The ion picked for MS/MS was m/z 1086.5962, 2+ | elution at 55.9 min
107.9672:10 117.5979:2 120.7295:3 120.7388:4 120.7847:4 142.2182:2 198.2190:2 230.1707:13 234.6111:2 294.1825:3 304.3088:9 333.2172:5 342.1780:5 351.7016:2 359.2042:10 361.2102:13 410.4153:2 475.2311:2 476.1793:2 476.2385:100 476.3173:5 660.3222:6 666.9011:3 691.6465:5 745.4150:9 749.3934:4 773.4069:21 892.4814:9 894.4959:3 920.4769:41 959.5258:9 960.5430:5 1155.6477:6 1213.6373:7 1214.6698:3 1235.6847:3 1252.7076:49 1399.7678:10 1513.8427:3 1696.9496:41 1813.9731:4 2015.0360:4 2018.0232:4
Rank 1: (tmt)-MDPSLFPPVPLFSGVPSR - very high, 99%
Mods: a TMT 6/10/11-plex tag on the N-terminus
Theoretical neutral mass: 2171.1652 Da
Bonds covered: 9 of 17
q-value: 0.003
Taxon: Rattus norvegicus
Marked peaks: 476.2385 = b2; 1252.7076 = y12; 920.4769 = b6; 1696.9496 = y16; 773.4069 = b5; 230.1707 = intact tag; 361.2102 = b1; 359.2042 = y3; 1399.7678 = y13; 892.4814 = a6; 959.5258 = y9; 745.4150 = a5; 1213.6373 = b9; 1155.6477 = y11; 660.3222 = b4; 342.1780 = y3-NH3; 333.2172 = a1; 1813.9731 = b15; 749.3934 = y7; 294.1825 = int. PPV; 1235.6847 = y12-NH3

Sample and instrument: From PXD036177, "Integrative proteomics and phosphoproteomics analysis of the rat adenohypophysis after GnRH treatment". The material is from Rattus norvegicus. Sample conditions: material: adenohypophysis; multiplexed conditions: negative control and GnRH (gonadorelin) treated. Digestion: trypsin. Setup: Q Exactive HF, HCD.